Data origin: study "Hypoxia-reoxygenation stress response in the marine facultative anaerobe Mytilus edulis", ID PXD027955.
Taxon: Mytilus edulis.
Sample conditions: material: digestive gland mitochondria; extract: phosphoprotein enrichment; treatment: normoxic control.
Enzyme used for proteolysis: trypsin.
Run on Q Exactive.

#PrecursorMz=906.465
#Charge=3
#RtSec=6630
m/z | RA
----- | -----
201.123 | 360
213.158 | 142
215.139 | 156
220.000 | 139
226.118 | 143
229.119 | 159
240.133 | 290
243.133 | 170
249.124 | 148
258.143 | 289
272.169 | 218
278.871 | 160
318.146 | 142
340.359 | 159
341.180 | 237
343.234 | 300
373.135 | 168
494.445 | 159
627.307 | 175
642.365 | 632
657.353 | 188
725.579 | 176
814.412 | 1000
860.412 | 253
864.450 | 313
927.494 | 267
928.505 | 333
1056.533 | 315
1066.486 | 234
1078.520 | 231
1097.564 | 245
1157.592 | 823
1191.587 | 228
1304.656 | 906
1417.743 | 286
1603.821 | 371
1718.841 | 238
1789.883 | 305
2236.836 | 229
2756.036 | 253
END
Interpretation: LSGITSQQIADGEIFTEIGDQNKPR - 0.99
PTMs: none; Molecular formula: C116H189N33O42; Explained intensity: 65%; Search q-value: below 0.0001; Measured neutral mass: 2716.373 Da
Ion assignments:
- b2+, 201.123
- int IT, 215.139
- b3-H2O+, 240.133
- int EI, 243.133
- int FT, 249.124
- b3+, 258.143
- y2+, 272.169
- int ADGE, 373.135
- y5+, 642.365
- y7+, 814.412
- y8+, 927.494
- b9+, 928.505
- y9+, 1056.533
- b11-NH3+, 1097.564
- y10+, 1157.592
- y11+, 1304.656
- y12+, 1417.743
- y14+, 1603.821
- y15+, 1718.841
- y16+, 1789.883